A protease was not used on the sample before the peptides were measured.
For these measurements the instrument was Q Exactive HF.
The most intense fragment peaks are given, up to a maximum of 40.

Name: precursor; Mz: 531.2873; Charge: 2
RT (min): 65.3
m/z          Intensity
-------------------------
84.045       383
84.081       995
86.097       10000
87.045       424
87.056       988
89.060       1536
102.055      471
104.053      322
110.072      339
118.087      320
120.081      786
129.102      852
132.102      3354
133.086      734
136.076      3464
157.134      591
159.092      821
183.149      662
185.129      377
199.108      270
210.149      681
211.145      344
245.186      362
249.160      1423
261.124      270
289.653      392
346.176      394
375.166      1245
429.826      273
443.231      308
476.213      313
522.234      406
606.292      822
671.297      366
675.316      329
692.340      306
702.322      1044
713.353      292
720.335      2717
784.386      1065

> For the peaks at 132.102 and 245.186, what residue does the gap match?
A gap of 113.084 fits leucine or isoleucine (L/I), residue mass 113.084.

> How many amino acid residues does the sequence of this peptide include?
Number of residues: 9.

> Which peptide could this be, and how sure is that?
1) TPFPYNPLI [confident]

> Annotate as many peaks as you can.
y(1) (132.102) | y(2) (245.186) | b(2) (199.108) | b(3) (346.176) | b(4) (443.231) | b(5) (606.292) | b(6) (720.335) | b(6)-H2O (702.322) | a(6) (692.340) | internal PL-CO (183.149) | internal PL (211.145) | internal PY (261.124) | internal PYN (375.166) | internal FPYN (522.234) | immonium L/I (86.097) | immonium N (87.056) | immonium F (120.081) | immonium Y (136.076)